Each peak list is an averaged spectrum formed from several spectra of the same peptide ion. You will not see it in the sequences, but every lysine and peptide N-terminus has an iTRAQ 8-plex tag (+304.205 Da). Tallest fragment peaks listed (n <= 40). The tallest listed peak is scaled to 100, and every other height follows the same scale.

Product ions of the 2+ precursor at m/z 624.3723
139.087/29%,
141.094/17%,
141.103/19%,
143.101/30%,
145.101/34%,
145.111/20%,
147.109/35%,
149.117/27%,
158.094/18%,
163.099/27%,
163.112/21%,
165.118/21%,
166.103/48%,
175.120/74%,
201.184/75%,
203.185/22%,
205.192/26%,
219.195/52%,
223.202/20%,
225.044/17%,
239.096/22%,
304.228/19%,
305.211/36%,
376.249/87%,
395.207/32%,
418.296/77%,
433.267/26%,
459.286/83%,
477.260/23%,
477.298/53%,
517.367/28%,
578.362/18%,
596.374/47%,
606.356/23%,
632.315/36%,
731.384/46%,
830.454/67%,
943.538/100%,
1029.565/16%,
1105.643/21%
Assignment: LVVGGSQGAR [90%]
Modified residues: only the fixed ones; Chemical formula: C46[13C]7H94N17[15N]O16; Calculated mass: 1246.7300 Da; Explained intensity: 26%; Species: Escherichia coli
Marked peaks: 158.094 -> y1-NH3, 175.120 -> y1, 305.211 -> intact tag, 418.296 -> b1, 517.367 -> b2, 632.315 -> y7, 731.384 -> y8, 830.454 -> y9

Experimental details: Sample from Escherichia coli. The experiment used HCD for fragmentation.